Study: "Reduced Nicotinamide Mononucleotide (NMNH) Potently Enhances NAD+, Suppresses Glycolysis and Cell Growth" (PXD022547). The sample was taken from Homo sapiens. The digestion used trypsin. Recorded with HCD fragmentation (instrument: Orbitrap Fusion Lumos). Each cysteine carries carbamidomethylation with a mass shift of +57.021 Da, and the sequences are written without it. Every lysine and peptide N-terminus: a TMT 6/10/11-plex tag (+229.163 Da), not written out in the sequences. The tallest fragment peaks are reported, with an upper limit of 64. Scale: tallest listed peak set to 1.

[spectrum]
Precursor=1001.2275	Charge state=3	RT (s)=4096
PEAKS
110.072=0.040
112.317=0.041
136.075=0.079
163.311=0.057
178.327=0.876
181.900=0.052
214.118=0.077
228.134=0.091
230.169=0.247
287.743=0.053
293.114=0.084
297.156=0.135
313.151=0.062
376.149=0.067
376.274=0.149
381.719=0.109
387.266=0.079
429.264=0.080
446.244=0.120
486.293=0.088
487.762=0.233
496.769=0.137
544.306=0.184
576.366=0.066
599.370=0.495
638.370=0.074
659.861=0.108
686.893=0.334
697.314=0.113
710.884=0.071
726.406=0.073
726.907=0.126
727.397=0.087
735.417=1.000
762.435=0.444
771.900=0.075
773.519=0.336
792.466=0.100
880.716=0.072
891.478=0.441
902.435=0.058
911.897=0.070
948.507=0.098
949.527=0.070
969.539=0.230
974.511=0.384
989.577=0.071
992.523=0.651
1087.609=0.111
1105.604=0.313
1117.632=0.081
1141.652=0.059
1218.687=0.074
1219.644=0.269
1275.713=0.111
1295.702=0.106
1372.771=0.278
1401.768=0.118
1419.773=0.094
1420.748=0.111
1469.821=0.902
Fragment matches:
773.519: y4
387.266: y4++
989.577: y6 +TD
1117.632: y7 +Q
1218.687: y8 +T
1275.713: y9 +G
638.370: y9++
1372.771: y10 +P
686.893: y10++
1469.821: y11 +P
735.417: y11++
429.264: b2 +AQ
486.293: b3 +G
599.370: b4 +L
762.435: b5 +Y
891.478: b6 +E
992.523: b7 +T
1105.604: b8 +I
1219.644: b9 +N
1419.773: b11 +VT
726.406: y11-H2O++
726.907: y11-NH3++
974.511: b7-H2O
1087.609: b8-H2O
1401.768: b11-H2O
214.118: internal NV
228.134: internal IN
293.114: internal YE
136.075: immonium Y
230.169: intact tag
Suggested sequence: AQGLYETINVTIPPGTQTDQKIR
Confidence: 99%
Modifications: only the fixed ones; Molecular formula: C127[13C]8H223N33[15N]2O41; Bond coverage: 16 of 22; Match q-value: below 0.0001; Protein's organism: Homo sapiens